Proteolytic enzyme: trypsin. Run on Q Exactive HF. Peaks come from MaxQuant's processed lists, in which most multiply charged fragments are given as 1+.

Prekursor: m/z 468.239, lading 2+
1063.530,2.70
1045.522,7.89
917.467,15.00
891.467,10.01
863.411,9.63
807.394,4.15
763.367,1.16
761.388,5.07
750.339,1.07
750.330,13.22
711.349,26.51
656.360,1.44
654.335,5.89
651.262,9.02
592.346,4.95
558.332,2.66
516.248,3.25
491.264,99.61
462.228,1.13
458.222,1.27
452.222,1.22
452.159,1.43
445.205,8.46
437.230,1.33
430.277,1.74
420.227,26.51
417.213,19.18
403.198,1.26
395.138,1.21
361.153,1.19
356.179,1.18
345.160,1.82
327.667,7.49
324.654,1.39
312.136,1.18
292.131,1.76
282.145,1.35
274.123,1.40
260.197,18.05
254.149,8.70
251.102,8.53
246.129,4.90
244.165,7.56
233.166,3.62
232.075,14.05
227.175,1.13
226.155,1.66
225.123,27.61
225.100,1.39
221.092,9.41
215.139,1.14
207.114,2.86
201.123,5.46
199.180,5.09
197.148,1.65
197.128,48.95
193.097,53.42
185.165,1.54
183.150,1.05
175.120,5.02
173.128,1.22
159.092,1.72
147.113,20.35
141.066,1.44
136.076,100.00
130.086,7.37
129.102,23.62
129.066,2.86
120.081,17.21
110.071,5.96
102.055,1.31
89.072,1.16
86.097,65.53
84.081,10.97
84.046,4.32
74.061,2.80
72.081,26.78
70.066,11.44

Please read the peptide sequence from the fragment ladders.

The neutral mass of the precursor (m/z 468.239, 2+) is 934.463 Da.

Beginning at water plus a proton (19.018), read the y ions from the C-terminus:
y1 147.113: +128.095 = K
y2 260.197: +113.084 = L/I
y3 420.227: +160.030 = C(+57.02)
y4 491.264: +71.037 = A
y6 711.349: +220.085 = a gap consistent with G + Y
Last y -> MH+ (whole peptide): 224.12 = a gap, left open

The b-ion series, read from the N-terminus, with a start of 1.007 (one proton):
b(n) 225.123: +224.116 = a gap, left open
b(n) 282.145: +57.022 = G
b(n) 445.205: +163.060 = Y
b(n) 516.248: +71.043 = A
Remainder from the last b ion to MH+ minus water: 401.21 = a gap, left open

Reading, N- to C-terminus: <gap 224.116>GYAC[+57.0215]LK (unresolved stretches are given as masses). Mass does not tell L from I, so L stands for either.

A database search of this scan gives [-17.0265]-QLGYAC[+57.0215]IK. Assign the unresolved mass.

[-17.0265]-QL weighs 224.116, for the gap of 224.116.
Total: 934.458 Da calculated, 934.463 Da from the precursor.

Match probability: 90%
Peak identities: Imm-Y 136.076; y4 491.264; Imm-L/I 86.097; int GY-28 193.097; a2 197.128; b2 225.123; y3 420.227; y6 711.349; y1-18 129.102; y1 147.113; a4 417.213; y2 260.197; int AC[+57.0215] 232.075; Imm-K-17 84.081; int GY 221.092; a3 254.149; b4 445.205; y5^2+ 327.667; y1-17 130.086; int C[+57.0215]I-28 246.129; a1 84.046; b5 516.248; b2-18 207.114; int AC[+57.0215]I 345.160; int GYA 292.131; int GYAC[+57.0215] 452.159; int C[+57.0215]I 274.123; b3 282.145; y3-17 403.198; int YAC[+57.0215] 395.138; y6^2+ 356.179